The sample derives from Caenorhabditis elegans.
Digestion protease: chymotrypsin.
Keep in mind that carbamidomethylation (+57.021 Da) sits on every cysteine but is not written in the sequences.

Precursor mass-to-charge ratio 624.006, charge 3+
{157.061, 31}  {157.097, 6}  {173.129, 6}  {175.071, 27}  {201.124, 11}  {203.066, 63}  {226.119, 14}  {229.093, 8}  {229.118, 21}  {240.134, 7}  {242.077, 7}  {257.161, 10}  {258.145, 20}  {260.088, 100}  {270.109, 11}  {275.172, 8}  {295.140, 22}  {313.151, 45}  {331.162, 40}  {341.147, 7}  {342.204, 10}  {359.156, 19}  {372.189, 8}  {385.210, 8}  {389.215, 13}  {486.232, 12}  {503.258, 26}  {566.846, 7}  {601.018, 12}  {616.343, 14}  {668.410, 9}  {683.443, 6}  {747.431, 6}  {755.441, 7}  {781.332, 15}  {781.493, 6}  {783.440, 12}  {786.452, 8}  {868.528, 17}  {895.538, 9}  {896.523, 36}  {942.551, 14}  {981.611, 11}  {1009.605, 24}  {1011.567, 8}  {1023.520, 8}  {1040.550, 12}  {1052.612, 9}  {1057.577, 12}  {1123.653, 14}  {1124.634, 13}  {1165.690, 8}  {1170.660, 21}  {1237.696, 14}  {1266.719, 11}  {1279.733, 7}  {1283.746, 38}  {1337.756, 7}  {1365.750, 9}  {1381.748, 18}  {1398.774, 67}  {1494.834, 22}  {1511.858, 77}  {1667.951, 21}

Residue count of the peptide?
It contains 17 residues.

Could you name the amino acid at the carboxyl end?
Lysine, K.

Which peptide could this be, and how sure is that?
SDGVIDLIDRGIINNQK
Chance of being right: 99%

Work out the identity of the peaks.
157.097 is internal GV | 175.071 is a(2) | 201.124 is internal ID-CO | 203.066 is b(2) | 229.093 is internal NN | 229.118 is internal ID | 242.077 is b(3)-H2O | 257.161 is y(2)-H2O | 258.145 is y(2)-NH3 | 260.088 is b(3) | 275.172 is y(2) | 331.162 is a(4) | 341.147 is b(4)-H2O | 342.204 is internal IDL | 359.156 is b(4) | 372.189 is y(3)-NH3 | 385.210 is internal DGVI | 389.215 is y(3) | 486.232 is y(4)-NH3 | 503.258 is y(4) | 616.343 is y(5) | 747.431 is y(13)-H2O^2 | 786.452 is y(7) | 942.551 is y(8) | 1040.550 is y(9)-NH3 | 1057.577 is y(9) | 1170.660 is y(10) | 1266.719 is y(11)-NH3 | 1283.746 is y(11) | 1381.748 is y(12)-NH3 | 1398.774 is y(12) | 1494.834 is y(13)-NH3 | 1511.858 is y(13) | 1667.951 is y(15)

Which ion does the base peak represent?
m/z 260.088, ion b(3), the first 3 residues (SDG), charge 1+.

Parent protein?
Acetyl-CoA hydrolase (CELE_ZK1320.9, Q09657), residues 277 to 293.